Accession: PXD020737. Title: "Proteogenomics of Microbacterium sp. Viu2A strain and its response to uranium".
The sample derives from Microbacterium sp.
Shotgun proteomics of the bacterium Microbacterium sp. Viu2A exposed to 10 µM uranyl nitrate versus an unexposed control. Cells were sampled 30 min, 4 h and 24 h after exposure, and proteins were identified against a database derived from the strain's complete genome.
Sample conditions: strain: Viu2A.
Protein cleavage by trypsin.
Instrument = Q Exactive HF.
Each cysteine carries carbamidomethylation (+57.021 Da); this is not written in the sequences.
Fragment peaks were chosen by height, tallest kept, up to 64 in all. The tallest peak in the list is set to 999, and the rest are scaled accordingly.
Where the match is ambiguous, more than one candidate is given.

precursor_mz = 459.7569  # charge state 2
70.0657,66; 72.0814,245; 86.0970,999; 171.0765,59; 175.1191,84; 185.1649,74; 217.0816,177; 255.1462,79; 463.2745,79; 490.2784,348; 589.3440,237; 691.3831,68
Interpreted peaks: 175.12: y1; 490.28: y4; 589.34: y5; 217.08: b2; 255.15: y2-NH3; 70.07: imm. P; 72.08: imm. V; 86.10: imm. L/I
Candidates, best first:
- TDIVFAPR: near certain, 99%
PTMs: none
Chemical formula: C42H67N11O12
Calculated monoisotopic mass: 917.4971 Da
Error: +2.4 ppm
Share of listed intensity explained: 89%
Cleavages seen: 4 of 7
Order not fixed by the main ion series: T1-D2, F5-P7